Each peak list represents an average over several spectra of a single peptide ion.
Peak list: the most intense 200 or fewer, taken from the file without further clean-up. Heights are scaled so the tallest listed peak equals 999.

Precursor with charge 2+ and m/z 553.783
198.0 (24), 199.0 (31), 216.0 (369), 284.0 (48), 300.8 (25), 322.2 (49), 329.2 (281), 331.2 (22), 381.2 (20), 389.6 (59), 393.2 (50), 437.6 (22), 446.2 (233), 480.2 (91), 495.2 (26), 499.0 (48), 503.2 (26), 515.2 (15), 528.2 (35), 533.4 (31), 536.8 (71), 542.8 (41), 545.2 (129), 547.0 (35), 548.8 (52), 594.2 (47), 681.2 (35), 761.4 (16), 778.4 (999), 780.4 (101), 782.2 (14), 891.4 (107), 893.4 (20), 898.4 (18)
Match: TNLPSNSAFR [0.99]
Formula: C47H75N15O16 | Order taken from the database: F9-R10
What each peak is: 198.0 (b2-H2O) | 199.0 (b2-NH3) | 216.0 (b2) | 322.2 (y2) | 329.2 (b3) | 389.6 (y7^2+) | 393.2 (y3) | 446.2 (y8^2+) | 480.2 (y4) | 495.2 (b5-H2O) | 503.2 (y9^2+) | 594.2 (y5) | 681.2 (y6) | 778.4 (y7) | 891.4 (y8)

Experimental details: Biological source: Danio rerio. The spectra were recorded with CID fragmentation. Fragment m/z values are accurate only to about 0.5.